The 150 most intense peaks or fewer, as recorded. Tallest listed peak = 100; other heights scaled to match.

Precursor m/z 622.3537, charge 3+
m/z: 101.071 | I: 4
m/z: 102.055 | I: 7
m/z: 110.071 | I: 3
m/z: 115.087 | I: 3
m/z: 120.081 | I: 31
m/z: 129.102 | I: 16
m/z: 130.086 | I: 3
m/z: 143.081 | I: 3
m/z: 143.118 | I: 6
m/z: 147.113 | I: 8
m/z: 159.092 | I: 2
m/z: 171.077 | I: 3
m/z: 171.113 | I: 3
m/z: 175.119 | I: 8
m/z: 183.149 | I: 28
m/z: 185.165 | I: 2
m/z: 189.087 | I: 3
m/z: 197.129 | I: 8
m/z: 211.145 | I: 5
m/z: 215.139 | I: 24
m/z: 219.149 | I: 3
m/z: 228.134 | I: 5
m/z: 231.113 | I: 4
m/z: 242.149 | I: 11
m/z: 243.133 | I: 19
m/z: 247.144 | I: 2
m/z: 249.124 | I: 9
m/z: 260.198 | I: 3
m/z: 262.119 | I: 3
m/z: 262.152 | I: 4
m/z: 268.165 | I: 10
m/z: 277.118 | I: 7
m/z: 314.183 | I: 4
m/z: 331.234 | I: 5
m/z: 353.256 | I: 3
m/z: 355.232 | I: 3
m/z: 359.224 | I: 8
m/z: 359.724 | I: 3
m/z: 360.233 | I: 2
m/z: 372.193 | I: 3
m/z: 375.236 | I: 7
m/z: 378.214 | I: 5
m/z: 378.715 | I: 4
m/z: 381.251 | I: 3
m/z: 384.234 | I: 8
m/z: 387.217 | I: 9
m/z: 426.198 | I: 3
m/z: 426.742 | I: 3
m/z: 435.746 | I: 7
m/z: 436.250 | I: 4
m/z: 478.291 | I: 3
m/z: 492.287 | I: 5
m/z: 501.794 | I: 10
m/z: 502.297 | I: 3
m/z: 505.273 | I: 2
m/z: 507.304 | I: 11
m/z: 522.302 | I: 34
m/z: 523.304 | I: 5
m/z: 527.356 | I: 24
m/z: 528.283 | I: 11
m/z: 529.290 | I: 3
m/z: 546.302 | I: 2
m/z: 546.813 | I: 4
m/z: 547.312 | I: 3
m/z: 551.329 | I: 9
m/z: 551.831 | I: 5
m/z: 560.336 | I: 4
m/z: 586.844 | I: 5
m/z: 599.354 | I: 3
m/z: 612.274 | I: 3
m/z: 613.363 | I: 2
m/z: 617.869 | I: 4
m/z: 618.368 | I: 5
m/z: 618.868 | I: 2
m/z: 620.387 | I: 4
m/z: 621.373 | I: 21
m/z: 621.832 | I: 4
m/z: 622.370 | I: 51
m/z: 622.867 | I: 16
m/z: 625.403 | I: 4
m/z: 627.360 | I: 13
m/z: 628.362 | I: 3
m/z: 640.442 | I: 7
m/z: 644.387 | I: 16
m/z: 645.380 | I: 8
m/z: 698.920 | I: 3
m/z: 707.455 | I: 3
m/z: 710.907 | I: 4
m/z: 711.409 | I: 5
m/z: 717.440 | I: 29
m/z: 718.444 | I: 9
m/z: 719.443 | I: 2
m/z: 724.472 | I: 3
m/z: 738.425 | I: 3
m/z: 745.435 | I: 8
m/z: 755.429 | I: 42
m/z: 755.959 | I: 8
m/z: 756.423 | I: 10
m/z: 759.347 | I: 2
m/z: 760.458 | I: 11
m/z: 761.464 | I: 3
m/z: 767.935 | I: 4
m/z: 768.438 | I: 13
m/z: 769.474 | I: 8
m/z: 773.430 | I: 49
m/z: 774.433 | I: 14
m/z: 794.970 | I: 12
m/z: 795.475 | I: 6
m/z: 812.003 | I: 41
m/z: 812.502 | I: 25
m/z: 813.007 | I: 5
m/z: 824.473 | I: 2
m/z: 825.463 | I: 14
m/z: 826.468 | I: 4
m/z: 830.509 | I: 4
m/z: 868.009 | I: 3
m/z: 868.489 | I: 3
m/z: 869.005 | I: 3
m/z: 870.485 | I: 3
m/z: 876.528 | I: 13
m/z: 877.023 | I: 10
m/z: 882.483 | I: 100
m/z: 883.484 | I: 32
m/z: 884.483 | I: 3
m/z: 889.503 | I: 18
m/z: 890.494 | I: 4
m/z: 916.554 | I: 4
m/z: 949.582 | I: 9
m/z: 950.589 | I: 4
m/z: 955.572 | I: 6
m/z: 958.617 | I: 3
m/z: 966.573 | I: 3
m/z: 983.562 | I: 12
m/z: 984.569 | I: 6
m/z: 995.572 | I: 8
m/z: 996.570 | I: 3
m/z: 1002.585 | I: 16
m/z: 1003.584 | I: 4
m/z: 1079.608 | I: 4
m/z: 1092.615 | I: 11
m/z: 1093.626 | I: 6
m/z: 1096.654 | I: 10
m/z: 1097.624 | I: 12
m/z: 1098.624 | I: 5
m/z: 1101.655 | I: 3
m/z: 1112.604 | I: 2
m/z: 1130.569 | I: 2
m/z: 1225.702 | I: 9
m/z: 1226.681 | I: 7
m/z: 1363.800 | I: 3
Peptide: EFIRVQPIGGFVFLSR 99%
Formula: C89H137N23O21; Mass error: +1.8 ppm; Explained intensity: 50%; Cleavages seen: 14 of 15; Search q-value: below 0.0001; Organism: Akkermansia muciniphila; Measured neutral mass: 1864.039 Da; Order taken from the database: F11-V12
Peak assignments:
| m/z | ion |
|---|---|
| 101.07 | imm Q |
| 102.06 | a1 |
| 120.08 | imm F |
| 143.12 | internal IG-CO |
| 171.11 | internal IG |
| 175.12 | y1 |
| 183.15 | internal PI-CO |
| 211.15 | internal PI |
| 219.15 | internal FV-CO |
| 228.13 | internal VQ |
| 247.14 | internal FV |
| 249.12 | a2 |
| 262.12 | internal GGF |
| 262.15 | y2 |
| 268.17 | internal PIG |
| 277.12 | b2 |
| 314.18 | b5-H2O 2+ |
| 372.19 | b3-H2O |
| 375.24 | y3 |
| 378.21 | b6-H2O 2+ |
| 378.72 | b6-H2O 2+ M+1 |
| 384.23 | internal RVQ |
| 387.22 | b6 2+ |
| 426.74 | b7-H2O 2+ |
| 435.75 | b7 2+ |
| 436.25 | b7 2+ M+1 |
| 492.29 | b8 2+ |
| 505.27 | y4-NH3 |
| 522.30 | y4 |
| 523.30 | y4 M+1 |
| 528.28 | b4-H2O |
| 529.29 | b4-H2O M+1 |
| 546.30 | b4 |
| 546.81 | y10 2+ |
| 547.31 | y10 2+ M+1 |
| 627.36 | b5-H2O |
| 628.36 | b5-H2O M+1 |
| 645.38 | b5 |
| 738.43 | y13 2+ |
| 745.44 | a6 |
| 755.43 | b6-H2O |
| 768.44 | y6 |
| 773.43 | b6 |
| 774.43 | b6 M+1 |
| 794.97 | y14 2+ |
| 795.48 | y14 2+ M+1 |
| 825.46 | y7 |
| 826.47 | y7 M+1 |
| 868.49 | y15 2+ |
| 870.49 | b7 |
| 882.48 | y8 |
| 883.48 | y8 M+1 |
| 884.48 | y8 M+2 |
| 955.57 | a8 |
| 983.56 | b8 |
| 984.57 | b8 M+1 |
| 995.57 | y9 |
| 996.57 | y9 M+1 |
| 1079.61 | b10-H2O |
| 1092.62 | y10 |
| 1093.63 | y10 M+1 |
| 1097.62 | b10 |
| 1098.62 | b10 M+1 |
| 1226.68 | b11-H2O |
Apparently also in the isolation window: LEIIRVPGAFEIPVAIK [z=3] - y1 147.11, b2 243.13, y2 260.20, y3 331.23, y5 527.36, b5 625.40, y6 640.44, b6 724.47, y8 916.55, b9 949.58, b10 1096.65

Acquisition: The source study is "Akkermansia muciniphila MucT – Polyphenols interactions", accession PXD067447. Organism(s): Akkermansia muciniphila ATCC BAA-835. Sample details: strain: MucT (ATCC BAA-835); material: cells; medium: basal medium; treatment: vehicle control; time: 21 h. enzyme=trypsin. Spectra were recorded on Orbitrap Exploris 480 using HCD fragmentation.